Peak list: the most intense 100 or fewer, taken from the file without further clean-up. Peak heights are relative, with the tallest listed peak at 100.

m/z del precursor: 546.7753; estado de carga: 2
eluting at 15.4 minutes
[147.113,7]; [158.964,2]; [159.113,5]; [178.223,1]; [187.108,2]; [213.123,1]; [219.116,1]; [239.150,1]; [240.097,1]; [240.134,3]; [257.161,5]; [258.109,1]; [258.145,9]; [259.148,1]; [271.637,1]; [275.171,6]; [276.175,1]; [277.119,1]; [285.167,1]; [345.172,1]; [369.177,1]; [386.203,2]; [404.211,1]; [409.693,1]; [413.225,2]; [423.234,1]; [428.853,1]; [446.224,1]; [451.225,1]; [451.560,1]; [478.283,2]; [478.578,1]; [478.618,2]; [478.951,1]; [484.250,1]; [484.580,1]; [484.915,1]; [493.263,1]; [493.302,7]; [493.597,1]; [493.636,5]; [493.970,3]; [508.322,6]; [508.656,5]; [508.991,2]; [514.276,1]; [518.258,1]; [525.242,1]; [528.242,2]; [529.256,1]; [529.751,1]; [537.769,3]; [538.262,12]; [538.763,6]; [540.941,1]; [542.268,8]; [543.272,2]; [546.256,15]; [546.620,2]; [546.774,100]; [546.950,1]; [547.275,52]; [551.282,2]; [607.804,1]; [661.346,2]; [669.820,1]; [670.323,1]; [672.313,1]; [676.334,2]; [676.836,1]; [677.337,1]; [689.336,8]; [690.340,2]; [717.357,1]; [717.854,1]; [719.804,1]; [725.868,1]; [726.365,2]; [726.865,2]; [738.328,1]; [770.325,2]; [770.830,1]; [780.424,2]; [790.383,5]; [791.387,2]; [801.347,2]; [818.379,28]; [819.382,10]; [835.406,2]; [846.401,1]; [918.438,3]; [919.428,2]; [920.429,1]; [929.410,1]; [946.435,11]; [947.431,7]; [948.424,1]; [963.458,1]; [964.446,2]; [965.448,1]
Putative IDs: {"RQQEFEQK": "99%"}
Modifications: none
Formula: C46H73N15O16
Error: +0.1 ppm
Bond coverage: 6 of 7
Order taken from the database: R1-Q2
Annotation:
y1	147.113
int(QE-H2O)	240.097
y2-H2O	257.161
int(QE)	258.109
y2-NH3	258.145
y2-NH3 isotope	259.148
b4 2+	271.637
y2	275.171
y2 isotope	276.175
int(EF)	277.119
b2	285.167
b5 2+	345.172
y3-H2O	386.203
y3	404.211
b6 2+	409.693
b3	413.225
a4	514.276
b4-NH3	525.242
parent-H2O 2+	537.769
parent-NH3 2+	538.262
parent-NH3 2+ isotope	538.763
b4	542.268
b4 isotope	543.272
parent 2+	546.774
parent 2+ isotope	547.275
y4	551.282
a5	661.346
b5-NH3	672.313
b5	689.336
b5 isotope	690.340
a6	790.383
a6 isotope	791.387
b6-NH3	801.347
b6	818.379
b6 isotope	819.382
y7-H2O	918.438
b7-NH3	929.410
b7	946.435
b7 isotope	947.431

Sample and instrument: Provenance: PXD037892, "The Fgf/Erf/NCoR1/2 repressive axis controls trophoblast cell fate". This one is from Mus musculus. Proteins were subjected to digestion with trypsin. Fragmented by HCD.